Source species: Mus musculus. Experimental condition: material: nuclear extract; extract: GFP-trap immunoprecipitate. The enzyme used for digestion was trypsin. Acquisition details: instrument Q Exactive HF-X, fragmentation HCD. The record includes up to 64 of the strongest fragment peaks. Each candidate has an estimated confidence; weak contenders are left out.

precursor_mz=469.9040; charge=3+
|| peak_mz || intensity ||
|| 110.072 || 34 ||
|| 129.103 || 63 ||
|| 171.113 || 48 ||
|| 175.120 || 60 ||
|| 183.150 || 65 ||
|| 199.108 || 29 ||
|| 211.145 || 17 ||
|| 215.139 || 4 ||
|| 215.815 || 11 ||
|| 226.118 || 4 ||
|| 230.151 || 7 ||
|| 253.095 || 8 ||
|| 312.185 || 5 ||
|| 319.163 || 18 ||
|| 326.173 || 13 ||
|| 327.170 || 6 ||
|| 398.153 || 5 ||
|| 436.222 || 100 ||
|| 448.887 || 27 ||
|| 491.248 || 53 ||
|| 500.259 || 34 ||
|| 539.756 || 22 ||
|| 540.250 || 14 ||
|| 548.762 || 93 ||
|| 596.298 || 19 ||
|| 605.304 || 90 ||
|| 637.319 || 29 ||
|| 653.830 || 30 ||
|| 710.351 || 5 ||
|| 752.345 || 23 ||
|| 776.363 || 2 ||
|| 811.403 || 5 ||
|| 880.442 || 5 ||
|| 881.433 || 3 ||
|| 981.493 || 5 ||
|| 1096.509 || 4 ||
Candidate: TPIDTKDHSTHR
Match confidence: confident
Elemental formula: C58H94N20O21
Calculated monoisotopic mass: 1406.6902 Da
Precursor mass error: -0.0 ppm
Share of listed intensity explained: 73%
Protein's organism: Mus musculus
Precursor neutral mass: 1406.690 Da
Order not shown by the fragments: I3-D4, S9-H11
Interpreted peaks: {"y1": 175.120, "y4": 500.259, "y5": 637.319, "y5++": 319.163, "y6": 752.345, "y7": 880.442, "y8": 981.493, "y8++": 491.248, "y10++": 605.304, "y11++": 653.830, "y11+++": 436.222, "b2": 199.108, "y10-H2O++": 596.298, "b10-NH3++": 540.250, "a2": 171.113, "PI-CO internal": 183.150, "PI internal": 211.145, "TK internal": 230.151, "DH internal": 253.095, "PID internal": 326.173, "immonium H": 110.072}